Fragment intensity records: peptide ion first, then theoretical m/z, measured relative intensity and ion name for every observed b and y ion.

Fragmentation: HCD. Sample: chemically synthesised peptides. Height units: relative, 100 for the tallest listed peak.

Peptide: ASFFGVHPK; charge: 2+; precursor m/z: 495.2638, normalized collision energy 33
[147.1128, 12.1] "y_1"
[159.0764, 16.3] "b_2"
[244.1656, 44.7] "y_2"
[306.1448, 3.9] "b_3"
[342.6950, 8.3] "y_6^2"
[381.2245, 25.2] "y_3"
[416.2292, 8.9] "y_7^2"
[459.7452, 5.1] "y_8^2"
[480.2929, 6.5] "y_4"
[510.2347, 0.7] "b_5"
[537.3143, 93.8] "y_5"
[609.3031, 0.6] "b_6"
[684.3828, 100.0] "y_6"
[746.3621, 1.8] "b_7"
[831.4512, 28.9] "y_7"
[918.4832, 8.6] "y_8"

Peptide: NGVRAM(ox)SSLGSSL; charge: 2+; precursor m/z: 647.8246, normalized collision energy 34
[132.1019, 73.5] "y_1"
[172.0717, 10.5] "b_2"
[219.1339, 100.0] "y_2"
[410.1925, 15.4] "b_8^2"
[427.2412, 13.2] "b_4"
[645.3137, 23.4] "b_6"
[732.3458, 9.0] "b_7"
[819.3777, 62.5] "b_8"
[932.4619, 53.7] "b_9"
[989.4833, 44.4] "b_10"
[1076.5153, 27.8] "b_11"

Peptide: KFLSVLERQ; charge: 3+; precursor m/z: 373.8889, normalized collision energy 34
[147.0764, 29.8] "y_1"
[273.1557, 7.0] "y_4^2"
[276.1707, 5.9] "b_2"
[303.1775, 25.6] "y_2"
[389.2547, 9.8] "b_3"
[432.2201, 100.0] "y_3"
[476.2867, 24.1] "b_4"
[545.3042, 83.6] "y_4"
[575.3552, 15.2] "b_5"
[644.3726, 3.9] "y_5"

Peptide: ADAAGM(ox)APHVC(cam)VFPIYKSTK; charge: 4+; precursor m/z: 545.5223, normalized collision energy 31
[147.1128, 3.6] "y_1"
[187.0713, 70.4] "b_2"
[248.1605, 2.8] "y_2"
[258.1085, 33.3] "b_3"
[313.6790, 0.8] "y_5^2"
[329.1456, 3.9] "b_4"
[335.1925, 11.0] "y_3"
[386.1670, 0.9] "b_5"
[418.7475, 44.4] "y_7^2"
[463.2875, 9.1] "y_4"
[492.2816, 9.1] "y_8^2"
[493.5990, 0.6] "y_12^3"
[549.6290, 2.9] "y_14^3"
[598.6407, 2.2] "y_15^3"
[598.7630, 1.6] "b_12^2"
[617.6479, 12.0] "y_16^3"
[621.8312, 1.9] "y_10^2"
[626.3508, 29.6] "y_5"
[641.3270, 9.1] "y_17^3"
[665.0060, 1.0] "y_18^3"
[739.4349, 14.3] "y_6"
[739.8948, 10.5] "y_12^2"
[777.3656, 2.8] "b_15^2"
[788.4213, 22.8] "y_13^2"
[823.9398, 14.8] "y_14^2"
[836.4876, 100.0] "y_7"
[897.4575, 5.1] "y_15^2"
[925.9682, 25.8] "y_16^2"
[961.4868, 9.9] "y_17^2"
[983.5560, 10.5] "y_8"
[1082.6245, 2.7] "y_9"
[1242.6552, 6.1] "y_10"
[1341.7235, 3.4] "y_11"

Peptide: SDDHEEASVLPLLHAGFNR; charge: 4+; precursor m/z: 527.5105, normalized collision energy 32
[175.1190, 7.3] "y_1"
[342.1944, 17.9] "y_9^3"
[351.1775, 15.0] "y_6^2"
[407.7196, 14.1] "y_7^2"
[464.2616, 16.0] "y_8^2"
[493.2518, 13.3] "y_4"
[512.7880, 100.0] "y_9^2"
[564.2889, 25.5] "y_5"
[569.3300, 24.6] "y_10^2"
[701.3478, 29.3] "y_6"
[713.2373, 14.5] "b_6"
[784.2744, 14.7] "b_7"
[814.4318, 15.2] "y_7"
[871.3065, 15.7] "b_8"
[970.3748, 8.1] "b_9"
[1024.5687, 9.2] "y_9"

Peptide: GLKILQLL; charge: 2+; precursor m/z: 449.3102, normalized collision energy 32
[132.1019, 100.0] "y_1"
[171.1128, 13.7] "b_2"
[245.1860, 51.8] "y_2"
[263.1916, 2.6] "b_5^2"
[299.2078, 17.6] "b_3"
[327.2209, 5.9] "b_6^2"
[373.2445, 3.6] "y_3"
[412.2918, 71.9] "b_4"
[486.3286, 1.8] "y_4"
[525.3759, 66.7] "b_5"
[653.4344, 87.7] "b_6"
[727.5076, 18.6] "y_6"
[766.5186, 22.1] "b_7"

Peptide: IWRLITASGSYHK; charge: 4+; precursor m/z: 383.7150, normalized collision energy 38
[147.1128, 88.7] "y_1"
[228.6395, 4.9] "b_3^2"
[267.6372, 11.2] "y_4^2"
[284.1400, 8.9] "y_8^3"
[284.1717, 81.9] "y_2"
[285.1815, 9.9] "b_4^2"
[300.1707, 6.3] "b_2"
[339.6639, 12.9] "y_6^2"
[447.2350, 16.8] "y_3"
[456.2718, 100.0] "b_3"
[534.2671, 16.1] "y_4"
[569.3558, 58.1] "b_4"
[591.2885, 39.2] "y_5"
[678.3206, 60.8] "y_6"
[682.4399, 9.1] "b_5"
[749.3577, 22.6] "y_7"

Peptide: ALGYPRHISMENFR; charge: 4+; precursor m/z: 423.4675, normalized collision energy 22
[175.1190, 5.5] "y_1"
[185.1284, 10.3] "b_2"
[322.1874, 3.8] "y_2"
[332.5189, 2.4] "b_9^3"
[348.6603, 1.2] "y_5^2"
[398.2166, 3.8] "b_7^2"
[419.2133, 3.6] "b_11^3"
[429.5523, 14.4] "y_10^3"
[436.2303, 11.0] "y_3"
[448.7184, 1.4] "y_7^2"
[483.9067, 1.1] "y_11^3"
[498.2747, 6.8] "b_9^2"
[502.9139, 100.0] "y_12^3"
[540.6086, 35.2] "y_13^3"
[565.2729, 9.2] "y_4"
[628.3162, 2.8] "b_11^2"
[643.8248, 35.1] "y_10^2"
[696.3134, 9.2] "y_5"
[753.8672, 5.7] "y_12^2"
[783.3454, 10.1] "y_6"

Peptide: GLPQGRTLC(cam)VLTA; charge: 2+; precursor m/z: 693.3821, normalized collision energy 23
[171.1128, 3.5] "b_2"
[191.1026, 37.0] "y_2"
[268.1656, 1.1] "b_3"
[304.1867, 10.7] "y_3"
[396.2242, 1.0] "b_4"
[403.2551, 2.0] "y_4"
[453.2456, 0.3] "b_5"
[492.2582, 11.4] "b_9^2"
[541.7924, 63.9] "b_10^2"
[563.2858, 2.9] "y_5"
[598.3344, 31.4] "b_11^2"
[608.3293, 100.0] "y_11^2"
[609.3467, 3.0] "b_6"
[648.8583, 28.8] "b_12^2"
[664.8714, 0.3] "y_12^2"
[676.3698, 0.5] "y_6"
[710.3944, 2.1] "b_7"
[777.4175, 0.4] "y_7"
[823.4785, 8.9] "b_8"
[933.5186, 0.4] "y_8"
[983.5091, 7.8] "b_9"
[990.5401, 5.0] "y_9"
[1082.5775, 28.9] "b_10"
[1118.5986, 1.7] "y_10"
[1195.6616, 27.1] "b_11"
[1215.6514, 6.5] "y_11"